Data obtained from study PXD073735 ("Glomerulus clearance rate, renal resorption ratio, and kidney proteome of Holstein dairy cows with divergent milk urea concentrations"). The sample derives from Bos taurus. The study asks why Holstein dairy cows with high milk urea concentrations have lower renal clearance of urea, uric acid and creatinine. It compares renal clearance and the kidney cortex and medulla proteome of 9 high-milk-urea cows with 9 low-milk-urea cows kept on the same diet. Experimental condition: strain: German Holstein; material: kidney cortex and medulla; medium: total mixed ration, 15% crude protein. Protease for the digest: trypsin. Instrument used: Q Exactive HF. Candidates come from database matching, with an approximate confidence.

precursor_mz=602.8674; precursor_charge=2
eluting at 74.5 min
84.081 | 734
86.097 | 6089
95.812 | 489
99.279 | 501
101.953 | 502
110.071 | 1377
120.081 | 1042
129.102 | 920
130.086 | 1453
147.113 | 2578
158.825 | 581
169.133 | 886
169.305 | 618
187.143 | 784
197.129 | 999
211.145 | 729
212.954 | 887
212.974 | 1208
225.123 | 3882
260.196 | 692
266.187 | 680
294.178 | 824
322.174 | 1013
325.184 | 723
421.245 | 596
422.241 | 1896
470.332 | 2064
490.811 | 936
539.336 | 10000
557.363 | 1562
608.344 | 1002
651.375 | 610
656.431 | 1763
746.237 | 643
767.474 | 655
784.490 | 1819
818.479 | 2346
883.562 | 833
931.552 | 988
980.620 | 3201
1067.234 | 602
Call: [+27.9949]-VPPVQVSPLIK - 0.85
Monoisotopic mass: 1203.7227 Da
Explained intensity: 74%
Cleavages seen: 9 of 10
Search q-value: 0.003
Marked peaks:
m/z 84.081: immonium K-NH3
m/z 86.097: immonium L/I
m/z 129.102: y1-H2O
m/z 130.086: y1-NH3
m/z 147.113: y1
m/z 197.129: a2
m/z 211.145: internal-PL
m/z 225.123: b2
m/z 260.196: y2
m/z 294.178: a3
m/z 322.174: b3
m/z 325.184: internal-PVQ
m/z 421.245: b4
m/z 422.241: internal-PPVQ
m/z 470.332: y4
m/z 490.811: y9²⁺
m/z 539.336: y10²⁺
m/z 557.363: y5
m/z 656.431: y6
m/z 767.474: y7-NH3
m/z 784.490: y7
m/z 883.562: y8
m/z 980.620: y9